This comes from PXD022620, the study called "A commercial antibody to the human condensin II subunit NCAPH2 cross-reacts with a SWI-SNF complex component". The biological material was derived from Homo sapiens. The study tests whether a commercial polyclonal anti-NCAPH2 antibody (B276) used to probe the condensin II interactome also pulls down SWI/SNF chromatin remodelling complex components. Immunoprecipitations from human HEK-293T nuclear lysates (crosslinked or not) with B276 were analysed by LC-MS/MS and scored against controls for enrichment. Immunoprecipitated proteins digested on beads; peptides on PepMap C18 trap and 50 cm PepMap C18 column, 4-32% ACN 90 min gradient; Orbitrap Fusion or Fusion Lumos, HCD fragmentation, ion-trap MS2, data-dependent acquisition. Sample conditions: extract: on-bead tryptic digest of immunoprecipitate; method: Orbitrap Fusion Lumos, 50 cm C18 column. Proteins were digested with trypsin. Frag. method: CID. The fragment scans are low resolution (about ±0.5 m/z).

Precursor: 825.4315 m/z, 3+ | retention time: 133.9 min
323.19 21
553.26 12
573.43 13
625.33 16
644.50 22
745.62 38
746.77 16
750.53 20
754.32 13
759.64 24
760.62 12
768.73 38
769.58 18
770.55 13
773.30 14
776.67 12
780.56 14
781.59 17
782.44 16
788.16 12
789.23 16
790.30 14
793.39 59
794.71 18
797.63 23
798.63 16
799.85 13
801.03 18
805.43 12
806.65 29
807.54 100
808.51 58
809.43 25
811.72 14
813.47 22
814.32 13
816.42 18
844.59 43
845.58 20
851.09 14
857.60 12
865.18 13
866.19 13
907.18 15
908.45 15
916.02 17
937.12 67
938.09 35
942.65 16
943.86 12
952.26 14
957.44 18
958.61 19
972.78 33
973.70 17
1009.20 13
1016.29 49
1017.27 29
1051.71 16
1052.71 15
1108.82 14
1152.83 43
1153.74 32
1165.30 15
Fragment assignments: y5 (573.43), y6 (644.50), y7 (745.62), y7 isotope (746.77), b16-H2O²⁺ (750.53), b16²⁺ (759.64), y8 (844.59), y8 isotope (845.58), y16²⁺ (851.09), b19-H2O²⁺ (907.18), y17²⁺ (908.45), b19²⁺ (916.02), y18²⁺ (937.12), b20-H2O²⁺ (942.65), y19²⁺ (972.78), y20²⁺ (1016.29), y21²⁺ or b22²⁺ (1051.71), y23²⁺ (1152.83)
Best candidate: AVSDASAGDYGSAIETLVTAISLIK and a sodium ion in place of a proton (+21.982 Da), position not fixed by the fragments 0.90
Organism: Homo sapiens